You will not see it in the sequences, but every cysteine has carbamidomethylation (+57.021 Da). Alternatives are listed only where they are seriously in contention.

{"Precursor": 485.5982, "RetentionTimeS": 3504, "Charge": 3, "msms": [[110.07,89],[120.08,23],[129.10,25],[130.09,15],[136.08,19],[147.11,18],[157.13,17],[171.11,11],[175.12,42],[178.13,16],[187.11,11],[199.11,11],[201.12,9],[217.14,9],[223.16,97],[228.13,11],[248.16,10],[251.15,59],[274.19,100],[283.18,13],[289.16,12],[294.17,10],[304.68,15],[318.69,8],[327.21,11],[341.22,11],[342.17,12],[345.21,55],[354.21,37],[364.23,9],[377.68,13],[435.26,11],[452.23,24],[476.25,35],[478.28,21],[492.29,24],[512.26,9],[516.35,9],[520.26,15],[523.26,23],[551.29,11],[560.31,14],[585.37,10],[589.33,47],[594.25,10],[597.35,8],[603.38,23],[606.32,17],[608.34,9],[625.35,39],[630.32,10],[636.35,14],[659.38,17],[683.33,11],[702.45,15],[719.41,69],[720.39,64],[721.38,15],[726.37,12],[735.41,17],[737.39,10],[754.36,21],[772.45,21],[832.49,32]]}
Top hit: AAHKDIVMLSDVR, 0.99
Mods: none | Elemental formula: C62H107N19O19S | Theoretical neutral mass: 1453.7711 Da | Precursor error: +1.1 ppm | Intensity explained: 26% | Protein: Probable conserved Mce associated protein (Rv0177, O07421)
Fragment assignments:
274.19	y2
110.07	imm H
589.33	y5
175.12	y1
476.25	y4
452.23	int. AHKD
523.26	b5
735.41	b7
636.35	b6
Likely interfering peptide: HIINFPTK, charge 2, m/z 485.28; its peaks: y1 147.11, y2 248.16, b2 251.15, y3 345.21, b3 364.23, b4 478.28, y4 492.29, y5 606.32, b5 625.35, y6 719.41, y7 832.49

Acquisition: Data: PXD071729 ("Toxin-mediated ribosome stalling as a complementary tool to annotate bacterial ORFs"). This one is from Mycobacterium tuberculosis H37Rv. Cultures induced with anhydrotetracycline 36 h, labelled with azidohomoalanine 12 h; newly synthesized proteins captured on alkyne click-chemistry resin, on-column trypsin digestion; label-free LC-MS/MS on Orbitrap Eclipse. Cleaved with trypsin. Instrument = Orbitrap Eclipse.